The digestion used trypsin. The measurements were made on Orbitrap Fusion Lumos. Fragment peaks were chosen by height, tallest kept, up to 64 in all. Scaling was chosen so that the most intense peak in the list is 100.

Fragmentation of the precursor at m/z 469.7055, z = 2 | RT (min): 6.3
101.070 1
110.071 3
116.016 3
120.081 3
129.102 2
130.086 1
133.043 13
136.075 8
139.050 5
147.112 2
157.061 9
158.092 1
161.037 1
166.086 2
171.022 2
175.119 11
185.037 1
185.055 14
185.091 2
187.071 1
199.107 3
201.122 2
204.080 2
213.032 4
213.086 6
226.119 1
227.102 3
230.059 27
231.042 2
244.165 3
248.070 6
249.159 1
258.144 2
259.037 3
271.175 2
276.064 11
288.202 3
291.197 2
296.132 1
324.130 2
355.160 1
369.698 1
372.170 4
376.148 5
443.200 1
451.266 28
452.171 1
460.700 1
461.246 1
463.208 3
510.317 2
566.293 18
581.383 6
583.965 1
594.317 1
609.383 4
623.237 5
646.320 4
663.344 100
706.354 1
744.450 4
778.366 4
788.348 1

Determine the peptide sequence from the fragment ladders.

The precursor is at m/z 469.7055, its charge is 2+, and its neutral mass is 937.396 Da.

y ladder, read from the C-terminal end, beginning with water plus a proton (19.018):
y1 175.119: +156.101 = R
y2 288.202: +113.083 = L/I
y3 451.266: +163.064 = Y
y4 566.293: +115.027 = D
y5 663.344: +97.051 = P
y6 778.366: +115.022 = D
Taking the last y ion from MH+ leaves 160.04 = C(+57.02)

The match is the peptide C(cam)DPDYLR. Its calculated mass is 937.396 Da. The ladders do not distinguish L from I.

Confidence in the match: 0.99
Annotated peaks: 175.12 y1+, 288.20 y2+, 451.27 y3+, 566.29 y4+, 663.34 y5+, 778.37 y6+, 276.06 b2+, 158.09 y1-NH3+, 271.18 y2-NH3+, 646.32 y5-NH3+, 133.04 a1+, 248.07 a2+, 460.70 p-H2O++, 185.09 int. DP-CO, 213.09 int. DP, 376.15 int. PDY, 136.08 imm Y